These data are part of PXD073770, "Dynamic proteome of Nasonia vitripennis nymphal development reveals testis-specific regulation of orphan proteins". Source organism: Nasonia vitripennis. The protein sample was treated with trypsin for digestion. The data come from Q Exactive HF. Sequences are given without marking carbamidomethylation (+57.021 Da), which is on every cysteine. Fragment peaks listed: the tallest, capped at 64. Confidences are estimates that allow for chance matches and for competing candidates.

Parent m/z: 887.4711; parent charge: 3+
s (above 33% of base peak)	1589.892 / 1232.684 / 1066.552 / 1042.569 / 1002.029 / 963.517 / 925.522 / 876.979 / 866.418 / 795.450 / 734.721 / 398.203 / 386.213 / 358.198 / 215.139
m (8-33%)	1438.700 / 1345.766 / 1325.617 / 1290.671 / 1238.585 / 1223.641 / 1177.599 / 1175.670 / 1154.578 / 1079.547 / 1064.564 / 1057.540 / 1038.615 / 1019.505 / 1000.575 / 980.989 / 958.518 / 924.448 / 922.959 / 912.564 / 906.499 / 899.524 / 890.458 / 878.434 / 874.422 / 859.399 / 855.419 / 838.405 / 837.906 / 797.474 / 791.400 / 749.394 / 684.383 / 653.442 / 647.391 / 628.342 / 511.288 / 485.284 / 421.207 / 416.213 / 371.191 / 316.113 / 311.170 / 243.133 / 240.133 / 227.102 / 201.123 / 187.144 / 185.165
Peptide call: ITNSIESYYPFIGHIQIAQVPNR
Certainty: 0.90
PTMs: none | Elemental formula: C122H186N32O35 | Calculated monoisotopic mass: 2659.3758 Da | Share of listed intensity explained: 53% | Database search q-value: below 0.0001 | From protein: Putative hydroxypyruvate isomerase (100117959, A0A7M7G975) | Position in protein: 190-212 | Taxon: Nasonia vitripennis | Order not shown by the fragments: I1-T2, N3-S4, P10-F11, A18-Q19, P21-R23
Fragment assignments:
187.144	a2
201.123	int. SI
215.139	b2
243.133	int. IE
311.170	b3-H2O
386.213	y3
398.203	b4-H2O
416.213	b4
485.284	y4
511.288	b5-H2O
684.383	y6
795.450	y14++
797.474	y7
876.979	y15++
925.522	y8
958.518	y16++
1002.029	y17++
1038.615	y9
1057.540	y18-H2O++
1066.552	y18++
1079.547	b19-H2O++
1175.670	y10
1177.599	b21-H2O++
1223.641	y21++
1232.684	y11
1345.766	y12
1589.892	y14
Another precursor seems to contribute: EKYPWNEFAEDALTGPTTTLM[+15.9949]VK (3+, m/z 886.43): b3 421.207, y8 906.499, y9 963.517, y10 1064.564